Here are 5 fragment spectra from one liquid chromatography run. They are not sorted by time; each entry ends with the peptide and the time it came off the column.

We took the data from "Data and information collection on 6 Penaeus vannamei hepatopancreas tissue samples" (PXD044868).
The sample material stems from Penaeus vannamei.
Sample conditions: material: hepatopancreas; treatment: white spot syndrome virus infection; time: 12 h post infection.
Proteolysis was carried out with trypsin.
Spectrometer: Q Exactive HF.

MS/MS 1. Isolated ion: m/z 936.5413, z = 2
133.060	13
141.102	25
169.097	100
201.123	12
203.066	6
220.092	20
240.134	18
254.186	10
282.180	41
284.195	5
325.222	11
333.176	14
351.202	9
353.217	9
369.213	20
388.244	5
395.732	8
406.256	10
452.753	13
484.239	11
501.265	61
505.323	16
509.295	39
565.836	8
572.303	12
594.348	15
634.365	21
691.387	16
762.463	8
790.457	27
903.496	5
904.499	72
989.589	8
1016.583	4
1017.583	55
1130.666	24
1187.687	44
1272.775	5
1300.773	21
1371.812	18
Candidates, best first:
  [iTRAQ8plex]-TVEGVNIIGLAPAISN (very high, 99%)
Fragment annotation:
133.060	13	y1
141.102	25	internal-AP-CO
169.097	100	internal-AP
201.123	12	internal-IS
203.066	6	y2-NH3
220.092	20	y2
240.134	18	internal-APA
254.186	10	none
282.180	41	internal-LAP
284.195	5	internal-IIG
325.222	11	none
333.176	14	y3
351.202	9	none
353.217	9	internal-LAPA
369.213	20	internal-PAIS
388.244	5	none
395.732	8	none
406.256	10	b1
452.753	13	none
484.239	11	y5-NH3
501.265	61	y5
505.323	16	b2
509.295	39	none
565.836	8	none
572.303	12	y6
594.348	15	none
634.365	21	b3
691.387	16	b4
762.463	8	a5
790.457	27	b5
903.496	5	none
904.499	72	b6
989.589	8	a7
1016.583	4	none
1017.583	55	b7
1130.666	24	b8
1187.687	44	b9
1272.775	5	a10
1300.773	21	b10
1371.812	18	b11
Recorded at 54.1 min

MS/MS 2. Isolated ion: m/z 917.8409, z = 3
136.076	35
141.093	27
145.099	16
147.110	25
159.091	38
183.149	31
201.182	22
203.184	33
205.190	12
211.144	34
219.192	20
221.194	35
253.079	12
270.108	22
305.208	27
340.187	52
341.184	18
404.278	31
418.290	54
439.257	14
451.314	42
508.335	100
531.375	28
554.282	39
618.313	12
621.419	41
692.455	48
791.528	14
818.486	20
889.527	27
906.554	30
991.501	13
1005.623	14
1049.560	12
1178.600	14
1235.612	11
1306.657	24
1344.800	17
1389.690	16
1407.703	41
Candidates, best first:
  [iTRAQ8plex]-ILGTEAC[Carbamidomethyl]EGATPLEVDVALGK[iTRAQ8plex] (very high, 99%)
Fragment annotation:
136.076	35	none
141.093	27	none
145.099	16	none
147.110	25	none
159.091	38	none
183.149	31	internal-PL-CO
201.182	22	none
203.184	33	none
205.190	12	none
211.144	34	internal-PL
219.192	20	none
221.194	35	none
253.079	12	none
270.108	22	none
305.208	27	none
340.187	52	internal-PLE
341.184	18	none
404.278	31	none
418.290	54	b1
439.257	14	internal-PLEV
451.314	42	y1
508.335	100	y2
531.375	28	b2
554.282	39	internal-PLEVD
618.313	12	none
621.419	41	y3
692.455	48	y4
791.528	14	y5
818.486	20	b5
889.527	27	b6
906.554	30	y6
991.501	13	none
1005.623	14	y7
1049.560	12	b7
1178.600	14	b8
1235.612	11	b9
1306.657	24	b10
1344.800	17	y10
1389.690	16	b11-H2O
1407.703	41	b11
Recorded at 52.5 min

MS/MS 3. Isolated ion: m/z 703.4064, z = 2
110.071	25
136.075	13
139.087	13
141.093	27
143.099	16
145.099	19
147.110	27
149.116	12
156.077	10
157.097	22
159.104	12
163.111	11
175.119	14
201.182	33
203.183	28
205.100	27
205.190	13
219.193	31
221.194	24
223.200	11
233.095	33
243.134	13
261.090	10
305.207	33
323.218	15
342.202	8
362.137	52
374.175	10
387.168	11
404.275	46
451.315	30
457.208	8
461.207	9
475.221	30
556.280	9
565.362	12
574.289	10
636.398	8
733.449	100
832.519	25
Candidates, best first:
  TMELVVPANK[iTRAQ8plex] (very high, 99%)
Fragment annotation:
110.071	25	none
136.075	13	none
139.087	13	none
141.093	27	none
143.099	16	none
145.099	19	none
147.110	27	none
149.116	12	none
156.077	10	none
157.097	22	none
159.104	12	none
163.111	11	none
175.119	14	none
201.182	33	none
203.183	28	none
205.100	27	a2
205.190	13	none
219.193	31	none
221.194	24	none
223.200	11	none
233.095	33	b2
243.134	13	none
261.090	10	none
305.207	33	none
323.218	15	none
342.202	8	internal-ELV
362.137	52	b3
374.175	10	internal-MEL
387.168	11	none
404.275	46	none
451.315	30	y1
457.208	8	b4-H2O
461.207	9	none
475.221	30	b4
556.280	9	b5-H2O
565.362	12	y2
574.289	10	b5
636.398	8	y3
733.449	100	y4
832.519	25	y5
Recorded at 36.1 min

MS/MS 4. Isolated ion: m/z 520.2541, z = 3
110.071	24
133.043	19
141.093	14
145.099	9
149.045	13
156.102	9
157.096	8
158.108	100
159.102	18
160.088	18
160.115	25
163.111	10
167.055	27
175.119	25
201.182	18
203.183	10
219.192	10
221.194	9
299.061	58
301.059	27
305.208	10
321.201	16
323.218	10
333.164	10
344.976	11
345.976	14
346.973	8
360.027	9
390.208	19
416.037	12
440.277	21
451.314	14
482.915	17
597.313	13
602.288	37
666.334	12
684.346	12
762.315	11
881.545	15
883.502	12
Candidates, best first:
  [iTRAQ8plex]-YESLC[Carbamidomethyl]PDSQR (very high, 99%)
Fragment annotation:
110.071	24	none
133.043	19	immonium C(cam)
141.093	14	none
145.099	9	none
149.045	13	none
156.102	9	none
157.096	8	none
158.108	100	none
159.102	18	none
160.088	18	none
160.115	25	none
163.111	10	none
167.055	27	none
175.119	25	y1
201.182	18	none
203.183	10	none
219.192	10	none
221.194	9	none
299.061	58	none
301.059	27	none
305.208	10	none
321.201	16	none
323.218	10	none
333.164	10	none
344.976	11	none
345.976	14	none
346.973	8	none
360.027	9	none
390.208	19	y3
416.037	12	none
440.277	21	a1
451.314	14	none
482.915	17	none
597.313	13	b2
602.288	37	y5
666.334	12	b3-H2O
684.346	12	b3
762.315	11	y6
881.545	15	none
883.502	12	none
Recorded at 22.9 min

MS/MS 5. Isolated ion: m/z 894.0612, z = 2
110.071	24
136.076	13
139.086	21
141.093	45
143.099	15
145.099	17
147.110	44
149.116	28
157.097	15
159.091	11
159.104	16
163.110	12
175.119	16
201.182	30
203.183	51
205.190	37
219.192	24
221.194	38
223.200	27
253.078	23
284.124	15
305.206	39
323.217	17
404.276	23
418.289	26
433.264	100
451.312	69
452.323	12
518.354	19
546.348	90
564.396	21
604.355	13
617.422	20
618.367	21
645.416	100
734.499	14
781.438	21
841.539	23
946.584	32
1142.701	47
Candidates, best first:
  [iTRAQ8plex]-QLVPVPDAVLK[iTRAQ8plex] (very high, 99%)
Fragment annotation:
110.071	24	none
136.076	13	none
139.086	21	none
141.093	45	none
143.099	15	none
145.099	17	none
147.110	44	none
149.116	28	none
157.097	15	none
159.091	11	none
159.104	16	none
163.110	12	none
175.119	16	none
201.182	30	none
203.183	51	none
205.190	37	none
219.192	24	none
221.194	38	none
223.200	27	none
253.078	23	none
284.124	15	internal-PDA
305.206	39	none
323.217	17	none
404.276	23	none
418.289	26	none
433.264	100	b1
451.312	69	y1
452.323	12	none
518.354	19	a2
546.348	90	b2
564.396	21	y2
604.355	13	none
617.422	20	a3
618.367	21	none
645.416	100	b3
734.499	14	y4
781.438	21	none
841.539	23	b5
946.584	32	y6
1142.701	47	y8
Recorded at 45.1 min